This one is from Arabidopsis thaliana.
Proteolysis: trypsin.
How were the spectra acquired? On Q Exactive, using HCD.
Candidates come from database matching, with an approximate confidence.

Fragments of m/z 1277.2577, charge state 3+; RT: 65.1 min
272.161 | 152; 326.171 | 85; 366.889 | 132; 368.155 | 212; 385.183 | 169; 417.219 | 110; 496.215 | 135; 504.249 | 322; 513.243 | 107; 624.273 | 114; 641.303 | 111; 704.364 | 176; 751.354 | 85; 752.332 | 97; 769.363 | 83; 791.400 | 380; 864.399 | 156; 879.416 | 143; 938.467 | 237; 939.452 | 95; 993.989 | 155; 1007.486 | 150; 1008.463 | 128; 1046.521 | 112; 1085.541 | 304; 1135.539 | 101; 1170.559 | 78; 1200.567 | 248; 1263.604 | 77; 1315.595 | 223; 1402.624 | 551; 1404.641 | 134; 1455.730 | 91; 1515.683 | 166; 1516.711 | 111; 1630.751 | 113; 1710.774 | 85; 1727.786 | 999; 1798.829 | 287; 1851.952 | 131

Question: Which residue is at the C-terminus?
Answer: R (arginine).

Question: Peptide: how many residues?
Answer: A total of 33 residues.

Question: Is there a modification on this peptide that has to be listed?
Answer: No.

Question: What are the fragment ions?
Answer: y_15 1727.786, y_12 1402.624, y_7 791.400, y_4 504.249, y_9 1085.541, y_16 1798.829, y_10 1200.567, y_8 938.467, y_11 1315.595, y_6 704.364, int(QQQ) 385.183, y_13 1515.683, y_15^2+ 864.399, b_3 272.161, b_9 1007.486, b_8 879.416, y_14 1630.751, y_3 417.219, int(QQQQ) 513.243, b_10 1135.539, b_7 751.354, y_15-17 1710.774, int(PDI) 326.171, b_11 1263.604

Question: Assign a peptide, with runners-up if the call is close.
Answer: {"TGLYSTQQQQQQQQQQQAPDISDDFFSSLSNQR": "99%"}

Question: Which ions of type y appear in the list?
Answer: y3, y4, y6, y7, y8, y9, y10, y11, y12, y13, y14, y15 and y16.